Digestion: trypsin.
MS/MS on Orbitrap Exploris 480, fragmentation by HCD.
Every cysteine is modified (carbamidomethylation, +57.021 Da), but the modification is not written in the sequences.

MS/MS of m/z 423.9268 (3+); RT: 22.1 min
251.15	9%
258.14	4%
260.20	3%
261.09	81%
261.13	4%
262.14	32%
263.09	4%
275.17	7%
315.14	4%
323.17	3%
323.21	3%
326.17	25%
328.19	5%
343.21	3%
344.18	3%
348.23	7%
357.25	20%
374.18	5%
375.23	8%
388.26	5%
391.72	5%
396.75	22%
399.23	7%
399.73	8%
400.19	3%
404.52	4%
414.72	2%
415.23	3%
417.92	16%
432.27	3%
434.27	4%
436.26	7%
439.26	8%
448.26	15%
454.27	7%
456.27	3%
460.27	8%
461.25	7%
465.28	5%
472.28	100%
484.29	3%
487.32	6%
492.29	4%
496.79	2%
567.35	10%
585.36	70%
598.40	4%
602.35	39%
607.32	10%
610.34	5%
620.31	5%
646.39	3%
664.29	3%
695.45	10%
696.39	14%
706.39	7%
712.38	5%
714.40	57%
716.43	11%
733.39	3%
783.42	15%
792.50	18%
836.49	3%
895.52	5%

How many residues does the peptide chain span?
Residue count: 12.

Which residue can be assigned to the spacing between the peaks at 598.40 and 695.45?
The distance between the peaks is 97.05, which fits the residue mass of proline (P), 97.05.

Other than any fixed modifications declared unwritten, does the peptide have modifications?
Modifications to report: none.

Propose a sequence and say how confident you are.
QVIHPPGALPLK
Reliability: very high

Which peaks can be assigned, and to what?
m/z 260.20: y2
m/z 323.21: b3-H2O
m/z 348.23: y7^2
m/z 357.25: y3
m/z 391.72: b8-H2O^2
m/z 396.75: y8^2
m/z 417.92: parent-H2O^3
m/z 436.26: internal PPGAL
m/z 448.26: b9-H2O^2
m/z 460.27: b4-H2O
m/z 461.25: b4-NH3
m/z 465.28: y9^2
m/z 496.79: b10-H2O^2
m/z 598.40: y6
m/z 695.45: y7
m/z 712.38: b7-NH3
m/z 783.42: b8-NH3
m/z 792.50: y8
m/z 895.52: b9-H2O